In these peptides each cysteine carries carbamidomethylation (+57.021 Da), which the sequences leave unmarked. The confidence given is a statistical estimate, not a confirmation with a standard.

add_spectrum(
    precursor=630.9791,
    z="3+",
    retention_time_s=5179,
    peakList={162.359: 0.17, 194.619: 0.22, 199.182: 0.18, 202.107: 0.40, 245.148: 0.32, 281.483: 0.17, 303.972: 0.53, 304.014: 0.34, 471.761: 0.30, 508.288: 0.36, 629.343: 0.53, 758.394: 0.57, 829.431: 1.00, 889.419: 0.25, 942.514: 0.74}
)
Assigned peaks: y_8++ 471.761, y_6 758.394, y_7 829.431, y_16++ 889.419, y_8 942.514
Match: IGGM[+15.9949]QMDTVLAEGLHFR
ID confidence: low
Alternative assignments: IGGMQM[+15.9949]DTVLAEGLHFR [low]
The doubt is over which residue is modified.
Source protein: Prohibitin-2a isoform X1 (phb2a, A0AC58GFD7) | Position in protein: 63-79 | Species: Danio rerio

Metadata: Organism: Danio rerio. Study of the role of Bbs1/BBSome in zebrafish photoreceptor outer segment protein composition. Outer segments were mechanically isolated and sucrose-gradient enriched from adult (5 month) zygotic bbs1 mutants and wild-type sibling controls (4 pooled samples each) and analysed by label-free quantitative proteomics. Conditions of this sample: material: photoreceptor outer segments (retina); genotype: wild type sibling; time: adult, 5 months; extract: sucrose gradient enriched outer segments. Enzymatic digestion was performed using trypsin. MS instrument: Q Exactive HF | fragmentation: HCD.